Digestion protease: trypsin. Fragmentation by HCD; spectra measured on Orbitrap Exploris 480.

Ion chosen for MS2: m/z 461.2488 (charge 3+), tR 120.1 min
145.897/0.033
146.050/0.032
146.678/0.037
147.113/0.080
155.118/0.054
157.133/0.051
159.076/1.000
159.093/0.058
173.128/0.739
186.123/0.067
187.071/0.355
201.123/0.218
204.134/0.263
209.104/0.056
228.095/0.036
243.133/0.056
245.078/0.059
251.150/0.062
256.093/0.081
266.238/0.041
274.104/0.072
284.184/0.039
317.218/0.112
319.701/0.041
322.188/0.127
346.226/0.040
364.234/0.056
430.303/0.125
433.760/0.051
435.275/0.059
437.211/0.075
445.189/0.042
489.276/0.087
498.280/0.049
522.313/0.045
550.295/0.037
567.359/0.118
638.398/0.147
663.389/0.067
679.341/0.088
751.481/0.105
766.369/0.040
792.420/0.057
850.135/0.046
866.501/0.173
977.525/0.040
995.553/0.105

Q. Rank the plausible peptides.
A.
1. DASLEDIAHLLGK	99%

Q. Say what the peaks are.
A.
y1 147.11
y2 204.13
y3 317.22
y4 430.30
y5 567.36
y5^2 284.18
y6 638.40
y6^2 319.70
y7 751.48
y8 866.50
y8^2 433.76
y9 995.55
y9^2 498.28
b2 187.07
b3 274.10
y2-H2O 186.12
y9-H2O^2 489.28
b3-H2O 256.09
a2 159.08
int. SL-CO 173.13
int. SL 201.12
int. AH 209.10
int. LE 243.13
int. ED 245.08
int. HL 251.15
int. IAH 322.19
int. HLL 364.23
int. DIAH 437.21
int. SLED 445.19

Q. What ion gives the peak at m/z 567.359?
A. The peak at m/z 567.359 belongs to y5, i.e. the last 5 residues (HLLGK), charge 1+.